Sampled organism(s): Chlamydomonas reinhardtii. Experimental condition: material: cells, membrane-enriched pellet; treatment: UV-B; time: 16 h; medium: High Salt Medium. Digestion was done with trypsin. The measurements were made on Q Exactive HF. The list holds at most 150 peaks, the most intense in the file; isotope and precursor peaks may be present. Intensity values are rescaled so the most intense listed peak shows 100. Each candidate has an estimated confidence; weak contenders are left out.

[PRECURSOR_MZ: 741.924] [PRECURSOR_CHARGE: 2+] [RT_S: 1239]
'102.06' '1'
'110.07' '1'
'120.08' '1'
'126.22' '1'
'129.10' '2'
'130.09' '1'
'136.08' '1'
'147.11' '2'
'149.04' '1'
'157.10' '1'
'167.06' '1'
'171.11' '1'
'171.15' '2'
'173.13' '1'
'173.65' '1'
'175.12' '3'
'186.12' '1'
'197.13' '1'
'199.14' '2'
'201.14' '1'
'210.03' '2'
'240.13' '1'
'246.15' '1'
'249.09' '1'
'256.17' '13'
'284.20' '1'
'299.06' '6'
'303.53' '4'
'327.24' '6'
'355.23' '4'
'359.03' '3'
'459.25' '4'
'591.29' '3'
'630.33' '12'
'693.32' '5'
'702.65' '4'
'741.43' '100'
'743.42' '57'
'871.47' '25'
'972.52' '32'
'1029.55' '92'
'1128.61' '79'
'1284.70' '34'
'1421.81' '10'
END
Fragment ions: y1 +R at 175.12, y2 +A at 246.15, y6 at 630.33, y9 +GAI at 871.47, y10 +T at 972.52, y11 +G at 1029.55, y12 +V at 1128.61, y14 +GV at 1284.70, b2 +VV at 199.14, b3 +G at 256.17, b4 +V at 355.23, a2 at 171.15, a4 at 327.24, int VG-CO at 129.10, int VG at 157.10, int IG at 171.11
Putative IDs:
* VVGVVGTGAIGQQAAR, probability 99%
Formula: C63H111N21O20
Theoretical neutral mass: 1481.8314 Da
Intensity explained: 60%
Bonds covered: 9 of 15
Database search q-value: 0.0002
Species: Chlamydomonas reinhardtii
Observed mass: 1481.833 Da